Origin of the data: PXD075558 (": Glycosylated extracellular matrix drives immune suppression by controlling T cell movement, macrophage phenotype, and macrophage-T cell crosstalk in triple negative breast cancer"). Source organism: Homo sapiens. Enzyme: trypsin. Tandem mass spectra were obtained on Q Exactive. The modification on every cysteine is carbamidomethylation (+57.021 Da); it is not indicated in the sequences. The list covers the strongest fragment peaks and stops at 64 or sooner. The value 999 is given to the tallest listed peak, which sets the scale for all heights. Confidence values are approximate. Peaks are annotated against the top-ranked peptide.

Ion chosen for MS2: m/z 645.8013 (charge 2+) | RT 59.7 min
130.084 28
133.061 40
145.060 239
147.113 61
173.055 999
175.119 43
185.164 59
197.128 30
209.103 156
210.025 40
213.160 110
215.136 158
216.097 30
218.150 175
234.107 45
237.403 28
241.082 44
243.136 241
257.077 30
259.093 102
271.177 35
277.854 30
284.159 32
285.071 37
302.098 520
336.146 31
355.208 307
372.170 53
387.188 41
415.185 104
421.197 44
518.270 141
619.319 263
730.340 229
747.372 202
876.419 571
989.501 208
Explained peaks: 147.11 (y1); 218.15 (y2); 355.21 (y3); 518.27 (y4); 619.32 (y5); 747.37 (y6); 876.42 (y7); 989.50 (y8); 173.06 (b1); 302.10 (b2); 415.19 (b3); 130.08 (y1-NH3); 145.06 (a1); 387.19 (a3); 209.10 (internal HA)
Top candidate: (carb)-EELEQTYHAK (very likely, 90%)
Precursor error: -0.6 ppm; Share of listed intensity explained: 73%; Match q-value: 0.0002; From protein: Lamin-B1 (LMNB1, P20700); Location: 262-271; Protein's organism: Homo sapiens; Precursor neutral mass: 1289.588 Da